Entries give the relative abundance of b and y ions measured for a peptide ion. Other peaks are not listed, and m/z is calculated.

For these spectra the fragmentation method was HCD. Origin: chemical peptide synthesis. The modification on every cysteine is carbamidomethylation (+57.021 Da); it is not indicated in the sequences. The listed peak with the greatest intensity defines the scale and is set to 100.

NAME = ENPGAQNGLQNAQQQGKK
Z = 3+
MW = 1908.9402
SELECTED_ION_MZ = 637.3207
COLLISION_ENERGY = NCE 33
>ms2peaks
{833.935, 100} (y16++)
{901.485, 32} (y8)
{785.408, 28} (y15++)
{244.093, 23} (b2)
{787.442, 20} (y7)
{716.405, 17} (y6)
{657.350, 16} (y12++)
{1029.544, 16} (y9)
{756.898, 15} (y14++)
{332.229, 14} (y3)
{721.379, 13} (y13++)
{588.346, 12} (y5)
{600.328, 10} (y11++)
{460.288, 10} (y4)
{147.113, 9} (y1)
{1199.649, 7} (y11)
{515.275, 6} (y9++)
{1313.692, 5} (y12)
{394.225, 4} (y7++)
{275.208, 3} (y2)
{1142.628, 3} (y10)
{571.817, 3} (y10++)
{881.411, 2} (b9)
{358.706, 1} (y6++)
{882.425, 1} (b17++)

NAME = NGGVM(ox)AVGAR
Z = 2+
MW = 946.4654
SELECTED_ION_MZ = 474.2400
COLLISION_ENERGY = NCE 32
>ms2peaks
{620.318, 100} (y6)
{473.283, 98} (y5)
{303.178, 70} (y3)
{229.093, 69} (b3)
{172.072, 54} (b2)
{402.246, 46} (y4)
{310.663, 20} (y6++)
{776.408, 18} (y8)
{719.387, 17} (y7)
{175.119, 14} (y1)
{328.162, 10} (b4)
{360.197, 10} (y7++)
{833.430, 8} (y9)
{246.156, 6} (y2)
{417.219, 5} (y9++)
{546.234, 1} (b6)
{475.197, 1} (b5)
{388.708, 1} (y8++)

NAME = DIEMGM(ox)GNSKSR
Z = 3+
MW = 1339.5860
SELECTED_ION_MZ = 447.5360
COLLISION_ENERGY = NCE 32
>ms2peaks
{648.342, 100} (y6)
{426.703, 45} (y8++)
{229.118, 40} (b2)
{492.223, 39} (y9++)
{477.278, 33} (y4)
{175.119, 31} (y1)
{262.151, 28} (y2)
{556.745, 27} (y10++)
{324.675, 27} (y6++)
{358.161, 21} (b3)
{591.321, 19} (y5)
{852.399, 17} (y8)
{398.193, 16} (y7++)
{390.246, 14} (y3)
{795.378, 5} (y7)
{239.143, 4} (y4++)
{296.164, 4} (y5++)
{540.228, 2} (b10++)

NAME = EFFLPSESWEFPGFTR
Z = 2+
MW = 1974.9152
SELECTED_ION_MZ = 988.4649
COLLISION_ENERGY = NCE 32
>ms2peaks
{1439.659, 100} (y12)
{277.118, 59} (b2)
{577.309, 26} (y5)
{424.187, 26} (b3)
{724.378, 18} (y6)
{1126.532, 18} (y9)
{853.420, 10} (y7)
{720.333, 10} (y12++)
{1342.606, 10} (y11)
{1039.500, 9} (y8)
{1552.743, 7} (y13)
{1255.574, 5} (y10)
{175.119, 4} (y1)
{276.167, 2} (y2)
{776.875, 2} (y13++)
{1699.812, 2} (y14)
{423.235, 2} (y3)
{480.257, 1} (y4)
{537.271, 1} (b4)

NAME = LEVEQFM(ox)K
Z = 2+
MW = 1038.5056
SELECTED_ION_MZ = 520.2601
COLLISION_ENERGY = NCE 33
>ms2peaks
{147.113, 100} (y1)
{243.134, 89} (b2)
{797.386, 77} (y6)
{294.148, 25} (y2)
{698.318, 23} (y5)
{569.275, 16} (y4)
{926.429, 15} (y7)